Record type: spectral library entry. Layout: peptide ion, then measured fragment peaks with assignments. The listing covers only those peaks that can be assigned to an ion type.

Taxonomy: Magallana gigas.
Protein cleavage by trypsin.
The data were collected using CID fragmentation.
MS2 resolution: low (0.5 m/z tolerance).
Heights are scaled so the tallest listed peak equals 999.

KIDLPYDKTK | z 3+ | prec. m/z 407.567
136.0 116 imm. Y
147.1 28 y_1
188.7 89 y_3++
225.3 36 b_2-NH3
248.2 39 y_2
339.2 40 b_3-H2O
340.3 141 b_3-NH3
357.3 193 b_3
358.4 45 b_3 M+1
367.4 119 y_6-H2O++
376.4 450 y_3
402.0 135 precursor-H2O+++
432.9 999 y_7++
452.4 38 b_4-H2O
453.3 182 b_4-NH3
470.4 227 b_4
473.4 66 y_4-H2O
490.4 329 y_8++
491.4 376 y_4
492.3 28 y_4 M+1
538.2 150 b_9++ or y_9-H2O++
547.0 816 y_9++
550.4 115 b_5-NH3
567.4 139 b_5
568.3 26 b_5 M+1
636.4 50 y_5-H2O
654.5 243 y_5
655.5 26 y_5 M+1
751.5 134 y_6
Posterior probability: 0.99

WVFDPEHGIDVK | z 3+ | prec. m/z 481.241
246.3 292 y_2
258.2 153 a_2
286.1 183 b_2
334.8 57 y_6++
447.9 294 y_8++
505.4 50 y_9++
520.3 167 a_4
548.3 54 b_4
578.9 999 y_10++
598.9 383 b_10++
628.4 136 y_11++
911.5 127 b_7
Posterior probability: 0.99

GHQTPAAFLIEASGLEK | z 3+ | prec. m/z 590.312
423.8 108 y_8++
446.3 579 y_4
462.4 552 b_9++
518.9 619 b_10++
533.4 356 y_5
604.4 398 y_6
618.8 355 b_12++
662.3 999 b_13++
733.4 641 y_7
734.5 140 y_7 M+1
747.4 297 b_15++
792.4 151 b_8-H2O
811.9 340 b_16++
846.6 264 y_8
923.6 222 b_9
Posterior probability: 0.99

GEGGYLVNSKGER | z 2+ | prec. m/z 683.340
361.3 177 y_3
362.3 24 y_3 M+1
436.4 34 a_5
446.3 58 b_5-H2O
452.0 56 y_8++
489.4 71 y_4
533.6 97 y_9++
559.3 87 b_6-H2O or y_5-NH3
576.4 162 y_5
577.4 69 b_6
590.6 999 y_11++
648.4 51 a_7
658.4 151 b_7-H2O
659.4 55 b_7-H2O M+1
673.5 135 y_6-NH3
674.7 498 precursor-H2O++
690.5 47 y_6
789.5 506 y_7
885.6 39 y_8-NH3
902.6 386 y_8
903.6 133 y_8 M+1
1005.5 31 b_10
1065.7 46 y_9
1066.6 19 y_9 M+1
1179.6 29 y_11
1191.6 71 b_12
1192.7 42 b_12 M+1
Posterior probability: 0.99

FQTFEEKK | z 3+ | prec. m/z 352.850
120.1 239 imm. F
202.6 123 y_3++
275.4 72 y_2
276.2 139 b_2
341.1 422 y_5++
347.1 154 precursor-H2O+++
391.4 999 y_6++
404.3 66 y_3
455.5 208 y_7++
533.4 59 y_4
653.4 26 b_5
Posterior probability: 0.99